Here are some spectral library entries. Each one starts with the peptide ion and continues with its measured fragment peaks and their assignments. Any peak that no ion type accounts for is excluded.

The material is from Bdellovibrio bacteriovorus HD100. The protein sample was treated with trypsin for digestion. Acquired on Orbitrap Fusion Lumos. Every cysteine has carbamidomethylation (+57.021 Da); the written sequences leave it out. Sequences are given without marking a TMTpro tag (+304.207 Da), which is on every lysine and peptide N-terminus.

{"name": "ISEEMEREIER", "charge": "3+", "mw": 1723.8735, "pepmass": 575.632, "ions": [[175.119, 999, "y_1"], [304.161, 110, "y_2"], [305.214, 229, "whole tag"], [351.698, 285, "y_5(2+)"], [390.303, 138, "a_1"], [417.246, 287, "y_3"], [418.298, 577, "b_1"], [481.739, 681, "y_7(2+)"], [487.319, 120, "b_2-H2O"], [505.332, 182, "b_2"], [546.261, 427, "y_8(2+)"], [634.373, 539, "b_3"], [654.296, 268, "y_10(2+)"], [654.824, 260, "b_8(2+)"], [685.361, 244, "y_5-NH3"], [763.414, 455, "b_4"], [775.886, 436, "b_10(2+)"], [814.402, 395, "y_6-NH3"], [945.444, 247, "y_7-NH3"], [1074.487, 138, "y_8-NH3"], [1203.533, 93, "y_9-NH3"], [1290.558, 666, "y_10-NH3"], [1307.591, 130, "y_10"]]}
Confidence: high, 99%

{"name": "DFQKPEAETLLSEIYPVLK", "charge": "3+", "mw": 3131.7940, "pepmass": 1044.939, "ions": [[305.215, 77, "whole tag"], [380.767, 65, "y_4(2+)"], [420.242, 110, "b_1"], [451.320, 395, "y_1"], [462.298, 57, "y_5(2+)"], [564.339, 187, "b_4(2+)"], [564.404, 352, "y_2"], [663.473, 77, "y_3"], [677.385, 87, "b_6(2+)"], [677.887, 104, "b_6(2+) M+1"], [695.367, 38, "b_3"], [712.906, 49, "b_7(2+)"], [713.407, 79, "b_7(2+) M+1"], [760.525, 999, "y_4"], [777.426, 137, "b_8(2+)"], [777.928, 159, "b_8(2+) M+1"], [818.944, 77, "b_9-H2O(2+)"], [819.450, 127, "b_9-H2O(2+) M+1"], [827.949, 276, "b_9(2+)"], [884.490, 295, "b_10(2+)"], [884.991, 423, "b_10(2+) M+1"], [923.588, 308, "y_5"], [941.035, 194, "b_11(2+)"], [984.553, 77, "b_12(2+)"], [985.051, 169, "b_12(2+) M+1"], [1040.067, 142, "b_13-H2O(2+)"], [1040.565, 298, "b_13-NH3(2+)"], [1049.074, 189, "b_13(2+)"], [1049.572, 366, "b_13(2+) M+1"], [1127.677, 104, "b_4"], [1252.756, 55, "y_8"], [1253.751, 69, "y_8 M+1"], [1365.828, 44, "y_9"]]}
Confidence: high, 99%